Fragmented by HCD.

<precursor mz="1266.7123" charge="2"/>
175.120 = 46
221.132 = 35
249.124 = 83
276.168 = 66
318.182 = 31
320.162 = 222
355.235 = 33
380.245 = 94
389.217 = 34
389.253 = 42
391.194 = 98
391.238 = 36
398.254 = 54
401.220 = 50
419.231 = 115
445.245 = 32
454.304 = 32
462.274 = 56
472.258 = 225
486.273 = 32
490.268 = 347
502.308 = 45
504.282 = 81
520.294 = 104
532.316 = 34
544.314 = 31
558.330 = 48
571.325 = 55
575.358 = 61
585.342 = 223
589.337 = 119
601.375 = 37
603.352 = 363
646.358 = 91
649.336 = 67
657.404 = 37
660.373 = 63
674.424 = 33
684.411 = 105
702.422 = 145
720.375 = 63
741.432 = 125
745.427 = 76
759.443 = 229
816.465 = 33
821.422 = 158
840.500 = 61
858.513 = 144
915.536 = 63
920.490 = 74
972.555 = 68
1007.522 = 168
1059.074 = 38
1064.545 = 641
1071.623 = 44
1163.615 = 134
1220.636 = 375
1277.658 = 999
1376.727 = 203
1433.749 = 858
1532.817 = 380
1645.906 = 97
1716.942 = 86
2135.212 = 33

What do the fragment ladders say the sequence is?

The neutral mass is 2531.410 Da for the 2+ precursor at m/z 1266.7123.

The y ladder begins at 19.018 (water plus a proton) and is read from the C-terminus:
y1 175.120: +156.102 = R
y2 276.168: +101.048 = T
y3 389.253: +113.085 = L/I
y4 520.294: +131.041 = M
y5 649.336: +129.042 = E
y6 720.375: +71.039 = A
y7 821.422: +101.047 = T
y8 920.490: +99.068 = V
y9 1007.522: +87.032 = S
y10 1064.545: +57.023 = G
y11 1163.615: +99.070 = V
y12 1220.636: +57.021 = G
y13 1277.658: +57.022 = G
y14 1376.727: +99.069 = V
y15 1433.749: +57.022 = G
y16 1532.817: +99.068 = V
y17 1645.906: +113.089 = L/I
y18 1716.942: +71.036 = A
From the final y ion to the full peptide (MH+): 815.48 = unidentified residues

These steps get as far as <815.48>ALVGVGGVGSVTAEMLTR, leaving the gaps open. Read L as L or I.

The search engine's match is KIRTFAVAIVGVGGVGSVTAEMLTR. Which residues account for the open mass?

KIRTFAV accounts for the 815.48 gap (calc. 815.502).
The peptide's calculated mass is 2531.426 Da.

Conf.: 0.90
Marked peaks: 175.120 (y1); 249.124 (int(TF)); 276.168 (y2); 318.182 (int(FAV)); 320.162 (int(TFA)); 355.235 (int(AVAI)); 389.217 (int(FAVA)); 389.253 (y3); 419.231 (int(TFAV)); 520.294 (y4); 649.336 (y5); 720.375 (y6); 821.422 (y7); 920.490 (y8); 1007.522 (y9); 1059.074 (y22-H2O(2+)); 1064.545 (y10); 1163.615 (y11); 1220.636 (y12); 1277.658 (y13); 1376.727 (y14); 1433.749 (y15); 1532.817 (y16); 1645.906 (y17); 1716.942 (y18)